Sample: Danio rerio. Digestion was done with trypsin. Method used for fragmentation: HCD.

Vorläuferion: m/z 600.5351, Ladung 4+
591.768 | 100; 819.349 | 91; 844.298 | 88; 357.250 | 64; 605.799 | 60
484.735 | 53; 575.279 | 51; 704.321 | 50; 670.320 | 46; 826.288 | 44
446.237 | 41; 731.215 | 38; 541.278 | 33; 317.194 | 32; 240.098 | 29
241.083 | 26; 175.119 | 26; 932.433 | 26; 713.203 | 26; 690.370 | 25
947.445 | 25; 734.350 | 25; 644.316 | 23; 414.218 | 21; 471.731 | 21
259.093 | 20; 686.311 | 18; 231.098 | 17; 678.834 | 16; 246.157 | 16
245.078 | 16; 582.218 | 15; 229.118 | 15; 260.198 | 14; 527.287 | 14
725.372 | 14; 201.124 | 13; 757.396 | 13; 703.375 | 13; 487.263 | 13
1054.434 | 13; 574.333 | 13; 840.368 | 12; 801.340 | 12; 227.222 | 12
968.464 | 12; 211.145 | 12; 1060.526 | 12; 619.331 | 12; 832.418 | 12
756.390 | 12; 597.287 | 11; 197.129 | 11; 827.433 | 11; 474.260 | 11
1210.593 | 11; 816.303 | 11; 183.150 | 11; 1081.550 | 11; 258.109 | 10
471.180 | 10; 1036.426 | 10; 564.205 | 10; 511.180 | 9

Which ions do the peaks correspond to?
y1 = 175.119; y2 = 246.157; y3 = 317.194; y4 = 446.237; y5 = 575.279; y6 = 704.321; y7 = 819.349; y8 = 932.433; b6 = 725.372; b8 = 968.464; b8^2 = 484.735; b9 = 1081.550; b9^2 = 541.278; b10 = 1210.593; b10^2 = 605.799; b11^2 = 670.320; b12^2 = 734.350; y6-H2O = 686.311; y7-H2O = 801.340; b4-H2O^2 = 229.118; b10-NH3^2 = 597.287; int. EE-CO = 231.098; int. EQ-H2O = 240.098; int. EE-H2O = 241.083; int. DE = 245.078; int. EQ = 258.109; int. EE = 259.093

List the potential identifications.
1) KMQSHIQDLEEQLDEEEAAR: confident